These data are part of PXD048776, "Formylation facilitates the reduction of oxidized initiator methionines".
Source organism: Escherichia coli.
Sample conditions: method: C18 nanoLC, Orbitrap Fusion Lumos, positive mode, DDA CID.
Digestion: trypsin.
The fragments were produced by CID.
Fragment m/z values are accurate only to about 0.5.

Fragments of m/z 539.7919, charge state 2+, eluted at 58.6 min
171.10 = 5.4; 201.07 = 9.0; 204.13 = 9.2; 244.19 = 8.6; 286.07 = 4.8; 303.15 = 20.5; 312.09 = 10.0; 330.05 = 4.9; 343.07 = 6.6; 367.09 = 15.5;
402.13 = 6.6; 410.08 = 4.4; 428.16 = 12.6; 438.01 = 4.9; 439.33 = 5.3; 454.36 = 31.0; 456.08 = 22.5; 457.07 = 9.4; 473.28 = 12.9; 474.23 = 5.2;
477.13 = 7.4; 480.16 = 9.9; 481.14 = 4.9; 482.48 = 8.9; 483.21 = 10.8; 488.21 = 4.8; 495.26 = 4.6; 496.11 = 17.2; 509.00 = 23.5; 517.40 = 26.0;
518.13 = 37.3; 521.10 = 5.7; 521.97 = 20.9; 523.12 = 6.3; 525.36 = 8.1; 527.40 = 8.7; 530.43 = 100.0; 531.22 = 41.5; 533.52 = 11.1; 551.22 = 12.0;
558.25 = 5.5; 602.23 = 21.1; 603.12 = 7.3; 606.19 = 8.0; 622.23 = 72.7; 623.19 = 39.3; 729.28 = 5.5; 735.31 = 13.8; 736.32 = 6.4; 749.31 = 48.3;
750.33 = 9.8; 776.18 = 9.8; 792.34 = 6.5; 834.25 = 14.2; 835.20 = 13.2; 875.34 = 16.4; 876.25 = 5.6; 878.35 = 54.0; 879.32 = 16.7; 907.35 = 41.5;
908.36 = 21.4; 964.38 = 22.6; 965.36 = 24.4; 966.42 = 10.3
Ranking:
* LSEFEAVVGK - very strong, 99%
Mods: none | Calculated monoisotopic mass: 1077.5706 Da | Mass error: -1.3 ppm | Share of listed intensity explained: 40% | Bond coverage: 8 of 9 | Protein: Bifunctional protein HldE (hldE, Q7AAQ7) | Location: 196-205 | Taxon: Escherichia coli | Termini: one end was not made by the enzyme
Assigned peaks: b2 = 201.07; y2 = 204.13; y3-NH3 = 286.07; y3 = 303.15; b3-H2O = 312.09; b3 = 330.05; y4 = 402.13; y5 = 473.28; y5 13C = 474.23; b4 = 477.13; y9^2+ = 483.21; p-H2O^2+ = 530.43; y6 = 602.23; y6 13C = 603.12; b5 = 606.19; y7 = 749.31; y7 13C = 750.33; b7 = 776.18; b8 = 875.34; b8 13C = 876.25; y8 = 878.35; y8 13C = 879.32; y9 = 965.36; y9 13C = 966.42